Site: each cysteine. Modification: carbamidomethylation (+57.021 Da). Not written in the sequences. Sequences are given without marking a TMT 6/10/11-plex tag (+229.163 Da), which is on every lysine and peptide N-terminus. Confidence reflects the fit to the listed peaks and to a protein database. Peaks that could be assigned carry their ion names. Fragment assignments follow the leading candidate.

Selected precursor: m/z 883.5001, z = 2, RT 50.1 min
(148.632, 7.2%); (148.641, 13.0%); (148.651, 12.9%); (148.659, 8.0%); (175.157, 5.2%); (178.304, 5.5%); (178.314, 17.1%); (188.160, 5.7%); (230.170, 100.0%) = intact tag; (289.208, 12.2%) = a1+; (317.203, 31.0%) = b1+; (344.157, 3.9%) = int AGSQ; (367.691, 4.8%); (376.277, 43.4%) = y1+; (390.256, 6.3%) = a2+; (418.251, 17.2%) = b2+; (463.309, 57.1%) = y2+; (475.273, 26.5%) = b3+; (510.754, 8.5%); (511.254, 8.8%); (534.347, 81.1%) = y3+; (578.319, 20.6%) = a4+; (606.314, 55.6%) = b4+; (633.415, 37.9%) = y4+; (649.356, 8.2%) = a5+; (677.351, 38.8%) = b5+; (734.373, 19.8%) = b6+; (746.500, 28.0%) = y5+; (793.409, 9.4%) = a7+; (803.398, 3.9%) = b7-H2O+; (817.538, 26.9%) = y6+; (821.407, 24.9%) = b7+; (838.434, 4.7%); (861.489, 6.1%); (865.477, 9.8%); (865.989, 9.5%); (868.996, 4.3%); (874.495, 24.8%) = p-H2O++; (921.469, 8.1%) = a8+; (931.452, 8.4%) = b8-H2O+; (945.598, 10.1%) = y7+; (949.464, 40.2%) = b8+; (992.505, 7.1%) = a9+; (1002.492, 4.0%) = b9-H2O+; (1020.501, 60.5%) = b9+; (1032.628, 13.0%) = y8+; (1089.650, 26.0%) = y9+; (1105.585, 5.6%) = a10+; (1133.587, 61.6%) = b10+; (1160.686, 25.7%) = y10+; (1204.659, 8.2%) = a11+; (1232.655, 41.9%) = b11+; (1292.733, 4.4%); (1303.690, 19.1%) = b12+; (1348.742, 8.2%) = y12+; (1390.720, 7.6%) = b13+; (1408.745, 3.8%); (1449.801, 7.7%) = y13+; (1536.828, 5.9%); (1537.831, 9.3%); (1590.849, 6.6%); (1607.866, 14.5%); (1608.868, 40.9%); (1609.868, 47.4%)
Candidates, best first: {"STGMAGSQALVASK": "99%"}
Modifications: only the fixed ones
Calculated monoisotopic mass: 1764.9810 Da
Error: +2.7 ppm
Share of listed intensity explained: 80%

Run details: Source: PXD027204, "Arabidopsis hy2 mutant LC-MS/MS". The sample originates from Arabidopsis thaliana. Sample conditions: strain: Col-4; material: seedlings; genotype: wild type; medium: half-strength Murashige and Skoog, 1% sucrose, agar; fraction: 5. Enzyme: trypsin. The measurements used Orbitrap Fusion Lumos as the mass spectrometer and HCD for fragmentation.